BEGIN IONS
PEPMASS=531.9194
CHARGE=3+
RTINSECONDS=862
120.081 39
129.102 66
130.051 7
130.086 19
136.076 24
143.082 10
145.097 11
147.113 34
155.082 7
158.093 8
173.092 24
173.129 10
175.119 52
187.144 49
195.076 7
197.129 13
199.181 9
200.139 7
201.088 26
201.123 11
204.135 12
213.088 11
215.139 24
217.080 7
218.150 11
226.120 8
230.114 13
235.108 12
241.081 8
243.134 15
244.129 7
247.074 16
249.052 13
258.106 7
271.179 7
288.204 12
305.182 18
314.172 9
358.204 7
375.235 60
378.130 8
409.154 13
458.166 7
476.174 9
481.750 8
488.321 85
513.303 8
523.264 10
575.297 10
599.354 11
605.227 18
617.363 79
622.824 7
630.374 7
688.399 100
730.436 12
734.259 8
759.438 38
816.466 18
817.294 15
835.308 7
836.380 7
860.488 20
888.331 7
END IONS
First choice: MDTQEETAAELSLR [99%]
Backbone bonds with an ion: 11 of 13; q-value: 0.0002; Observed mass: 1592.736 Da; Residues the ladder does not order: M1-D2, T3-Q4
Peak labels: int(AA) = 143.082, int(TA-CO) = 145.097, int(TA-H2O) = 155.082, y_1-NH3 = 158.093, int(TA) = 173.092, int(LS-CO) = 173.129, y_1 = 175.119, int(AE) = 201.088, int(LS) = 201.123, int(EL-CO) = 215.139, int(DT) = 217.080, int(TAA-H2O) = 226.120, int(TQ) = 230.114, int(EL) = 243.134, int(TAA) = 244.129, b_2 = 247.074, y_2-NH3 = 271.179, y_2 = 288.204, int(AEL) = 314.172, y_3-NH3 = 358.204, y_3 = 375.235, b_4-H2O = 458.166, b_4 = 476.174, y_4 = 488.321, y_5-H2O = 599.354, b_5 = 605.227, y_5 = 617.363, y_6 = 688.399, b_6 = 734.259, y_7 = 759.438, b_7-H2O = 817.294, b_7 = 835.308, y_8 = 860.488, b_8-H2O = 888.331

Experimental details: Sample details: strain: H9c2. Digestion: trypsin. Fragmentation was carried out by HCD.